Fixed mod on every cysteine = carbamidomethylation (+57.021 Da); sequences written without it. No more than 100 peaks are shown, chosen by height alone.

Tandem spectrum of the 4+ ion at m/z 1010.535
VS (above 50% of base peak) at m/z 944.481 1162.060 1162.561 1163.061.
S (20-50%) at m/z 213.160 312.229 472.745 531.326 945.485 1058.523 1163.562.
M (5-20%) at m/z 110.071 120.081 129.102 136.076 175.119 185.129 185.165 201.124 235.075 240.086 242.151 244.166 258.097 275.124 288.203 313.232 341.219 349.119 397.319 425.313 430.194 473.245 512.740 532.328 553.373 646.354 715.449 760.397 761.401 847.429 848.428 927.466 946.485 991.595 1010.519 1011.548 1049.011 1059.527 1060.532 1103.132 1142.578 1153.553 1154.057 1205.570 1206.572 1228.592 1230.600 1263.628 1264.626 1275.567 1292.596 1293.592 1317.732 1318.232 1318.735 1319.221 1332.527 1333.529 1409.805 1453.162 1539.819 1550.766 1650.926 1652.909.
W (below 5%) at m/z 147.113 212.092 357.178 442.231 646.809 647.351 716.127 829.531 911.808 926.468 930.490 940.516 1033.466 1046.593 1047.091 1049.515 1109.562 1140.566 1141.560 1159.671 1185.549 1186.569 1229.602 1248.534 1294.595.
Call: LVVIQPW[Oxidation]DKSILNKIEQAILNSDLSM[Oxidation]NPSNDGSVIR
Assignment confidence: very strong, 99%
Close rivals: none found
Molecular formula: C176H292N48O58S
Intensity explained: 57%
Bonds covered: 18 of 35
Precursor neutral mass: 4038.111 Da
Order not shown by the fragments: L1-V2, P6-A18, N21-D23, G32-V34
Annotated peaks: {"175.119": "y1+", "185.129": "AI internal", "185.165": "a2+", "201.124": "SI internal", "213.160": "b2+", "235.075": "SM[Oxidation] internal", "242.151": "IQ internal", "288.203": "y2+", "312.229": "b3+", "313.232": "b3+ M+1", "341.219": "VIQ internal", "349.119": "SM[Oxidation]N internal", "397.319": "a4+", "425.313": "b4+", "430.194": "LNSD internal", "442.231": "IEQA internal", "472.745": "y9++", "473.245": "y9++ M+1", "531.326": "y5+", "532.328": "y5+ M+1", "553.373": "b5+", "646.354": "y6+", "647.351": "y6+ M+1", "760.397": "y7+", "761.401": "y7+ M+1", "847.429": "y8+", "848.428": "y8+ M+1", "926.468": "y9-H2O+", "944.481": "y9+", "945.485": "y9+ M+1", "946.485": "y9+ M+2", "1046.593": "b18++", "1047.091": "b18++ M+1", "1058.523": "y10+", "1059.527": "y10+ M+1", "1060.532": "y10+ M+2", "1103.132": "b19++", "1141.560": "y11-CH4SO+", "1142.578": "y11-CH4SO+ M+1", "1159.671": "b20++", "1186.569": "y22-NH3++", "1205.570": "y11+", "1206.572": "y11+ M+1", "1228.592": "y12-CH4SO+", "1229.602": "y12-CH4SO+ M+1", "1230.600": "y12-CH4SO+ M+2", "1275.567": "y12-NH3+", "1292.596": "y12+", "1293.592": "y12+ M+1", "1294.595": "y12+ M+2", "1317.732": "b23++", "1318.232": "b23++ M+1", "1318.735": "b23++ M+2", "1319.221": "b23++ M+3", "1539.819": "b27-NH3++"}

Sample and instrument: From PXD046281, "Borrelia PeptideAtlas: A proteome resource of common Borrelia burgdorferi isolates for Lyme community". Biological source: Borreliella burgdorferi. Sample details: run type: fraction series; strain: B31-5A4; extract: total proteome, high pH reversed-phase fractionation; fraction: fraction 14.